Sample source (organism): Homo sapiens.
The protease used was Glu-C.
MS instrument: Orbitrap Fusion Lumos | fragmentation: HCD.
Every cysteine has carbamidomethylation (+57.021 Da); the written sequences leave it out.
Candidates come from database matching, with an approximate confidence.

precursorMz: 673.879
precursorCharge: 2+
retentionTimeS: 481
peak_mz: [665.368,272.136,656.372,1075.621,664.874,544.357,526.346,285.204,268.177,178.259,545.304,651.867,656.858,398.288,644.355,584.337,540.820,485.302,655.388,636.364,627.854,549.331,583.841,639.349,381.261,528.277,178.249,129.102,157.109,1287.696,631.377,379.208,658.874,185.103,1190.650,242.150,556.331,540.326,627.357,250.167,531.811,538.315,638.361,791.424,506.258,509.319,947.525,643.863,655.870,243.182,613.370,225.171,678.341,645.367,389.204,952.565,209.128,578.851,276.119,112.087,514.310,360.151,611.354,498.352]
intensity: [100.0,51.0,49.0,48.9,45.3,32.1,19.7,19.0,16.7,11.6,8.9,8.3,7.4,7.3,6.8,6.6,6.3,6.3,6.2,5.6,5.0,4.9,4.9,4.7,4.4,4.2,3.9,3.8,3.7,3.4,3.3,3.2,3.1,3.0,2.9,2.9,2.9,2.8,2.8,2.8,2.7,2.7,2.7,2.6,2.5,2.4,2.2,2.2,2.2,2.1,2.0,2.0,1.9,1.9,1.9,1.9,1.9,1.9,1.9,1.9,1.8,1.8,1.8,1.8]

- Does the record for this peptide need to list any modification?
  Negative.

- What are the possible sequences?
  1) RDKRLATKQSSG 0.99

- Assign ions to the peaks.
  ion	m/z
y5	506.258
y7	678.341
y8	791.424
y9	947.525
y10	1075.621
y10++	538.315
y11	1190.650
b2	272.136
b4	556.331
b8++	485.302
b9++	549.331
b11++	636.364
y4-H2O	360.151
b8-NH3	952.565
b9-H2O++	540.326
b9-NH3++	540.820
b10-H2O++	583.841
b10-NH3++	584.337
b11-H2O++	627.357
b11-NH3++	627.854
prec-H2O++	664.874
prec-NH3++	665.368
internal KR	285.204
internal KRL	398.288
Imm-R-NH3	112.087

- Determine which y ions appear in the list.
  y5, y7, y8, y9, y10 and y11.

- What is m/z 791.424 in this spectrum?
  The annotation at m/z 791.424 is y8, which stands for the last 8 residues (LATKQSSG), charge 1+.

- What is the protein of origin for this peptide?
  Small ribosomal subunit protein eS4, Y isoform 1 (RPS4Y1, P22090), residues 252 to 263.